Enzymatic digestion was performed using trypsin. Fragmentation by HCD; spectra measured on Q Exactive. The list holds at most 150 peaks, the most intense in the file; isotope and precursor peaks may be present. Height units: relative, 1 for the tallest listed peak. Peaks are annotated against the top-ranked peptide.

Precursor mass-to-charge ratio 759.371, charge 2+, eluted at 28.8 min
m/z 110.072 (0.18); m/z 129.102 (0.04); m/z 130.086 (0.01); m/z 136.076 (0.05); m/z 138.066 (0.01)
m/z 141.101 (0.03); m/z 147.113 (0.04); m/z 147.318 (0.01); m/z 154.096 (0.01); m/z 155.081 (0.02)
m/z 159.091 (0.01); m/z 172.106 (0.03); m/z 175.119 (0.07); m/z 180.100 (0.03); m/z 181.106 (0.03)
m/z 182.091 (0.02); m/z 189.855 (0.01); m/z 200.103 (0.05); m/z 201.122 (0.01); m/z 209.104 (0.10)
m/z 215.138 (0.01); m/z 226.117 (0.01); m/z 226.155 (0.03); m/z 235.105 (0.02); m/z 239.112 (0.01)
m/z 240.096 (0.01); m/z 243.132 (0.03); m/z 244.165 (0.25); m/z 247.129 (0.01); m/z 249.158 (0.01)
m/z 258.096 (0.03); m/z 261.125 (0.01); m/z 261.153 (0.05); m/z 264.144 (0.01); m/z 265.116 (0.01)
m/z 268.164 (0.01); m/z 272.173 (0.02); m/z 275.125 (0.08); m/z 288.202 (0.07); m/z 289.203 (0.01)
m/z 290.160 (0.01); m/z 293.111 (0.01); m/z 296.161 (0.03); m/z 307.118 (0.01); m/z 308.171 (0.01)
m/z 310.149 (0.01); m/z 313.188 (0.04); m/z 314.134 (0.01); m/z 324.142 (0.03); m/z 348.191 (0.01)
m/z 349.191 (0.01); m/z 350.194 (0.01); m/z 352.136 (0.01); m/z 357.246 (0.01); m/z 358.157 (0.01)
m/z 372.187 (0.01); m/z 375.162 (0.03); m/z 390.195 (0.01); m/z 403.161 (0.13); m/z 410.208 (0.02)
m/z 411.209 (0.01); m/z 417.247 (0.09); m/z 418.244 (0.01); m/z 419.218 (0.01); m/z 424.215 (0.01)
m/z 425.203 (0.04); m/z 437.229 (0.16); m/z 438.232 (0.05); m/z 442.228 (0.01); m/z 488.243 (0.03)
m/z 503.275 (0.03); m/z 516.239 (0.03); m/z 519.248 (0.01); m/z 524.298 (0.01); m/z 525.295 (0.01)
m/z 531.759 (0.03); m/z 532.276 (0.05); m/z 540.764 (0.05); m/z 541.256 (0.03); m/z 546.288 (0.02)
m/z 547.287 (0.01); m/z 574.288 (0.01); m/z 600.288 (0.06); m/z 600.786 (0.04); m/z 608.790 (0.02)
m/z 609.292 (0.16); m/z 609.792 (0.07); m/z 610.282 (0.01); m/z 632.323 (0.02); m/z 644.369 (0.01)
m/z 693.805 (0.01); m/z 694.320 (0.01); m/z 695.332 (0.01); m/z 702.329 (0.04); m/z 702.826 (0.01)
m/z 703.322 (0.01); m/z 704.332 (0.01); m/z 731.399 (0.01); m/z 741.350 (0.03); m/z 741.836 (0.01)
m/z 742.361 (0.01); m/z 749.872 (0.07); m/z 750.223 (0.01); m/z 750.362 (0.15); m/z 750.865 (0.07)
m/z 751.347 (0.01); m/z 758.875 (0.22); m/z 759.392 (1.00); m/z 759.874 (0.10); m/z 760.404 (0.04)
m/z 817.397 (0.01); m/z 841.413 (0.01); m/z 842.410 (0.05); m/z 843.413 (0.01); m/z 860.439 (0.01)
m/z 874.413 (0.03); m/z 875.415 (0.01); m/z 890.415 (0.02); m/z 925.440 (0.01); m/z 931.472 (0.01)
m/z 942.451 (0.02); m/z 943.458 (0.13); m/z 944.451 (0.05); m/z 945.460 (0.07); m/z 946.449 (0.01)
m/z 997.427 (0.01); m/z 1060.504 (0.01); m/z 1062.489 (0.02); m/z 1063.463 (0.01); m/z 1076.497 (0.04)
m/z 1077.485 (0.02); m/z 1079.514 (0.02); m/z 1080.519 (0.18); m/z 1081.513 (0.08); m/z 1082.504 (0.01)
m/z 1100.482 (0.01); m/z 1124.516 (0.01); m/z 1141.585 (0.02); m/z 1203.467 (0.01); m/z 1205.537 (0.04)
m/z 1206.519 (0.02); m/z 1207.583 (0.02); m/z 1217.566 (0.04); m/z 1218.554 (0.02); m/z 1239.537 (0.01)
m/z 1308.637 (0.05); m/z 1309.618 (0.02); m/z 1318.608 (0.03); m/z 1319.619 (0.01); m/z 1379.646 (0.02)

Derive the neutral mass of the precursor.
1516.727 Da, which is the difference m/z − 1.00728 multiplied by 2.

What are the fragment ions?
147.113: y1+ +K | 261.153: y2+ +N | 390.195: y3+ +E | 503.275: y4+ +L | 632.323: y5+ +E | 874.413: y7+ +NQ | 945.460: y8+ +A | 1076.497: y9+ +M | 1205.537: y10+ +E | 1318.608: y11+ +L | 695.332: y12++ +A | 200.103: b2+ +QA | 313.188: b3+ +L | 442.228: b4+ +E | 129.102: y1-H2O+ | 130.086: y1-NH3+ | 372.187: y3-H2O+ | 182.091: b2-H2O+ | 296.161: b3-NH3+ | 424.215: b4-H2O+ | 425.203: b4-NH3+ | 997.427: b9-H2O+ | 1239.537: b11-H2O+ | 172.106: a2+ | 750.362: precursor-H2O++ | 750.865: precursor-H2O++ iso1 | 875.415: y7+ iso1 | 1319.619: y11+ iso1

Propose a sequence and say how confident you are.
QALEMANQELENK (prob. 90%)

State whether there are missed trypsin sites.
No.